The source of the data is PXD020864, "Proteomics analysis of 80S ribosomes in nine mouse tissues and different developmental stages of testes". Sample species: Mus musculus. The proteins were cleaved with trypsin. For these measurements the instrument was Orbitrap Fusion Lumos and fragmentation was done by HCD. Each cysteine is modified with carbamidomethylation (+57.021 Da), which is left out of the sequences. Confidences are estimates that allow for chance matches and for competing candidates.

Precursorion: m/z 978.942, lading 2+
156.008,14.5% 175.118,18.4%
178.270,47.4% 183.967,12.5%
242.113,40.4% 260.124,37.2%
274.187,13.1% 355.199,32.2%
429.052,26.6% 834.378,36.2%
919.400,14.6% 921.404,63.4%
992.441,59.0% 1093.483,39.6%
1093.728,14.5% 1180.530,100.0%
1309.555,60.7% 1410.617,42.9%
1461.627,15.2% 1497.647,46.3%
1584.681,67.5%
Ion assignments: 175.118: y1 | 242.113: b3-18 | 260.124: b3 | 274.187: y2 | 355.199: b4-18 | 834.378: y7 | 921.404: y8 | 992.441: y9 | 1093.483: y10 | 1180.530: b13 | 1309.555: y12 | 1410.617: y13 | 1497.647: y14 | 1584.681: y15
Shortlist:
- SATLSSTESTASGMQDEVR (very strong, 99%)
PTMs: none; Calculated monoisotopic mass: 1955.8742 Da; Matched intensity: 82%; Bonds covered: 12 of 18; From protein: A-kinase anchor protein 12 (Akap12, Q9WTQ5); Protein's organism: Mus musculus; Order not shown by the fragments: S1-T3, E8-S9, M14-E17